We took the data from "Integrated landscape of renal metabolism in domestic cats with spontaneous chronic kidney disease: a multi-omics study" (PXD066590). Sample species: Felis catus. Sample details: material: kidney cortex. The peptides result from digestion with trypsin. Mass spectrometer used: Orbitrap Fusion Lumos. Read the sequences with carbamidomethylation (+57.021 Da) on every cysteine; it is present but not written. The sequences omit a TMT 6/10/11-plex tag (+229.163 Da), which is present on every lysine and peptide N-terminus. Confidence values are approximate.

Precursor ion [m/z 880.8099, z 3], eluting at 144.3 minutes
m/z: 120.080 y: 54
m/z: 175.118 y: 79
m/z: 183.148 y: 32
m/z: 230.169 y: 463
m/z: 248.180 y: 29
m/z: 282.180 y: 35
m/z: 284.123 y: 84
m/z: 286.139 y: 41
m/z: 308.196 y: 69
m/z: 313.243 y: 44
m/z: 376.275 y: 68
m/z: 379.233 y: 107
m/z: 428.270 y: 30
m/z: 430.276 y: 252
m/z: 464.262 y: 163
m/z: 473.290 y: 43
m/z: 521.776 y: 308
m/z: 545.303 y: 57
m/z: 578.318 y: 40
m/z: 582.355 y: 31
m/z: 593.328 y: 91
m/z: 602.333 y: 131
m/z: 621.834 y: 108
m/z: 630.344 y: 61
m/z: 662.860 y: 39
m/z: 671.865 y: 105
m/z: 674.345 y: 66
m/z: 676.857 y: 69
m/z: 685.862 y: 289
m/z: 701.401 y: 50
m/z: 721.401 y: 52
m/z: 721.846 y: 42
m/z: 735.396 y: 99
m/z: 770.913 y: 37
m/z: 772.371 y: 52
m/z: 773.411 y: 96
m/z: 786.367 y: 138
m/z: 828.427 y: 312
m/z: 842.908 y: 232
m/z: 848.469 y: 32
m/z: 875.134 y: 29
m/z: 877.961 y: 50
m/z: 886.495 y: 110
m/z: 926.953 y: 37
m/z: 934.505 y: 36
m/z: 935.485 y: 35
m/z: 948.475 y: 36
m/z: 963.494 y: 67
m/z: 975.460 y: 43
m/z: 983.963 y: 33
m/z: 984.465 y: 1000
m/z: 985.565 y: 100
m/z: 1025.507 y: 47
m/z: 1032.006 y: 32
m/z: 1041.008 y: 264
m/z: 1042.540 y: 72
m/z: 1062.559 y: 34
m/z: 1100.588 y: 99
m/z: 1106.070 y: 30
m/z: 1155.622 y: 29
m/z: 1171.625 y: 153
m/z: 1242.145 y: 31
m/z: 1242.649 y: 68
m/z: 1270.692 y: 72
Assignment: GGRVVNDDLSQVADVLVEDGVVR (confidence 99%)
Mods: only the fixed ones; Calculated monoisotopic mass: 2639.4081 Da; Share of listed intensity explained: 51%; Backbone bonds with an ion: 14 of 22; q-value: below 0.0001; Protein match: Amidohydrolase-related domain-containing protein (DPYS, A0ABI7YJM2); Position in protein: 11-33; Species: Felis catus; Residues the ladder does not order: G1-D7, G20-V22
Explained peaks:
175.118  y1
230.169  tag ion
286.139  internal-VAD
430.276  y4
464.262  b7++
521.776  b8++
545.303  y5
578.318  b9++
582.355  b4-NH3
621.834  b10++
674.345  y6
676.857  b11-H2O++
685.862  b11++
735.396  b12++
770.913  b13++
773.411  y7
828.427  b14++
875.134  precursor-NH3+++
877.961  b15++
886.495  y8
934.505  b16++
985.565  y9
1025.507  b8-NH3
1042.540  b8
1100.588  y10
1106.070  b19++
1155.622  b9
1171.625  y11
1242.649  b10
1270.692  y12